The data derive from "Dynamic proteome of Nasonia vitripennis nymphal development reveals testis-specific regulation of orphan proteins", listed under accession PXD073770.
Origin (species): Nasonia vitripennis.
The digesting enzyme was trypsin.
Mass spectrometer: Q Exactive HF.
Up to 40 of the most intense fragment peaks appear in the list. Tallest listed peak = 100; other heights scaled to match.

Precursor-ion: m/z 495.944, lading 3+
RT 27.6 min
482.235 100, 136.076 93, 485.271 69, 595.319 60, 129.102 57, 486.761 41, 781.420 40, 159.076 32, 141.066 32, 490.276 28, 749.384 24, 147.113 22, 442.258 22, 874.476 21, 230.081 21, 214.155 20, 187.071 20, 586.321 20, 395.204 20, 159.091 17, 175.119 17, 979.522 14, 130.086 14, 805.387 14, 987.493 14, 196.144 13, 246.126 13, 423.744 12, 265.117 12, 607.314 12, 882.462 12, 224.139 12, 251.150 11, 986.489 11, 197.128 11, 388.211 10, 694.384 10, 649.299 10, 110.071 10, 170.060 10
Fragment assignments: 175.119 is y1 +R | 395.204 is y3 +GY | 482.235 is y4 +S | 595.319 is y5 +I | 694.384 is y6 +V | 781.420 is y7 +S | 882.462 is y8 +T | 979.522 is y9 +P | 388.211 is b7-NH3²⁺ | 874.476 is b8-NH3 | 251.150 is internal IH | 110.071 is Imm-H | 136.076 is Imm-Y
Candidate: QKIHPTSVISGYR (0.99)
PTMs: none
Formula: C66H108N20O19
Matched intensity: 42%
Protein: T-complex protein 1 subunit alpha (100115577, A0A7M7G490)
Observed mass: 1484.810 Da
Stretches of unproven order: Q1-H4, G11-Y12